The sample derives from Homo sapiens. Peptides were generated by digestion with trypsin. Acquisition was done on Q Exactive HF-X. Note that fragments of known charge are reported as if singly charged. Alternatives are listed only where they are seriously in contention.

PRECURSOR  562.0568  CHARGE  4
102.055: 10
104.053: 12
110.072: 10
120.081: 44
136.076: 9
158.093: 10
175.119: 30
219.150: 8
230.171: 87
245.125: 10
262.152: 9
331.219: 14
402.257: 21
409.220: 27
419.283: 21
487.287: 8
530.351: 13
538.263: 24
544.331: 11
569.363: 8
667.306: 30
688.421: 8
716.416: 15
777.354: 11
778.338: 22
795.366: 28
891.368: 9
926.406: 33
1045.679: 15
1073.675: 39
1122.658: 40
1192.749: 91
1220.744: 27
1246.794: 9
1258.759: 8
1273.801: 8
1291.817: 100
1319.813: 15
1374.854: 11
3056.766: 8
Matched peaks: 102.06 = imm(E), 104.05 = imm(M), 120.08 = imm(F), 158.09 = y1-NH3, 175.12 = y1, 230.17 = cleaved tag, 245.13 = y2-NH3, 262.15 = y2, 409.22 = y3, 530.35 = b3, 538.26 = y4, 544.33 = K(+229.16)GE internal, 569.36 = b4-H2O, 667.31 = y5, 688.42 = a5, 716.42 = b5, 777.35 = y6-H2O, 778.34 = y6-NH3, 795.37 = y6, 926.41 = y7, 1045.68 = a6, 1073.68 = b6, 1192.75 = a7, 1220.74 = b7, 1291.82 = a8, 1319.81 = b8
Candidates: {"TAK(+229.16)GEK(+229.16)FVMQEEFSR": "almost certain, 99%"}
Monoisotopic mass: 2244.1978 Da | Mass error: +0.1 ppm | Intensity explained: 80% | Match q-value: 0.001 | Protein match: Protein disulfide-isomerase A3 (PDIA3, P30101) | Protein positions: 330-344 | Species: Homo sapiens | Precursor neutral mass: 2244.198 Da | Order not shown by the fragments: T1-K3, G4-E5